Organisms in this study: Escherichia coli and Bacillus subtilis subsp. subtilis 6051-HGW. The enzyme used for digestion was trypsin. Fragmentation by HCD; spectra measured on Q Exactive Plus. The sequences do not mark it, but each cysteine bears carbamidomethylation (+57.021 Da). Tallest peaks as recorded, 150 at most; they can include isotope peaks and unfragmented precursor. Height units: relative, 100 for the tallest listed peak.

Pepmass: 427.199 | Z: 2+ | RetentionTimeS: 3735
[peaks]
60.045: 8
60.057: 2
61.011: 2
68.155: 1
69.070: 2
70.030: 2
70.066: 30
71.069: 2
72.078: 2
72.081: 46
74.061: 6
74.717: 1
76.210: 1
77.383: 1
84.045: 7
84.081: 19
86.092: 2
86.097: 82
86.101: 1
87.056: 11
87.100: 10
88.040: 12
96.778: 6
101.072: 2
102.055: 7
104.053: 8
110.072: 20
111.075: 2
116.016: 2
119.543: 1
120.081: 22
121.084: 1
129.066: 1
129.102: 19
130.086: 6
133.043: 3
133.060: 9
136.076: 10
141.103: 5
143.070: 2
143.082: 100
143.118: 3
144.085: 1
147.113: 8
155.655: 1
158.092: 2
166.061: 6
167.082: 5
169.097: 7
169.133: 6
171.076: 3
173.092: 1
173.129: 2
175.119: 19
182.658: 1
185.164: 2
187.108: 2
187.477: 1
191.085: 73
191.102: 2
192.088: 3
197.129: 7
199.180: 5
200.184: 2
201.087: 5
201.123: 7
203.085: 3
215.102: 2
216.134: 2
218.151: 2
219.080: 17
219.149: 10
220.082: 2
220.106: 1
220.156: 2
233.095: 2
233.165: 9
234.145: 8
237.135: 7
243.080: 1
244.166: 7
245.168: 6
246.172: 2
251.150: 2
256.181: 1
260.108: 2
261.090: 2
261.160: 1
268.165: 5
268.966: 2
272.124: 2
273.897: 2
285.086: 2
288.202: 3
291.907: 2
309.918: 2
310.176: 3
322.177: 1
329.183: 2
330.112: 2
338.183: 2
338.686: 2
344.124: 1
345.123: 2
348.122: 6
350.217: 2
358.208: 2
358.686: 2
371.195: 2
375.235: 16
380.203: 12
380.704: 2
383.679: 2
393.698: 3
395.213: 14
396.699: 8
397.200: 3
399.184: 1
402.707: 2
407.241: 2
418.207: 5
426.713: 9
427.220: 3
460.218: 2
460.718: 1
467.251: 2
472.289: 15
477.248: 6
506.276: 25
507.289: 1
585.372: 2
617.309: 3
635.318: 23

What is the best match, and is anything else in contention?
  SMEMSLR, confident

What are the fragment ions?
60.045 -> a1 | 84.045 -> Imm-E-H2O | 86.097 -> Imm-L/I | 87.100 -> Imm-L/I isotope | 102.055 -> Imm-E | 104.053 -> Imm-M | 158.092 -> y1-NH3 | 175.119 -> y1 | 191.085 -> a2 | 192.088 -> a2 isotope | 219.080 -> b2 | 220.082 -> b2 isotope | 288.202 -> y2 | 330.112 -> b3-H2O | 348.122 -> b3 | 358.208 -> y3-NH3 | 375.235 -> y3 | 383.679 -> y6 2+ | 506.276 -> y4 | 617.309 -> y5-H2O | 635.318 -> y5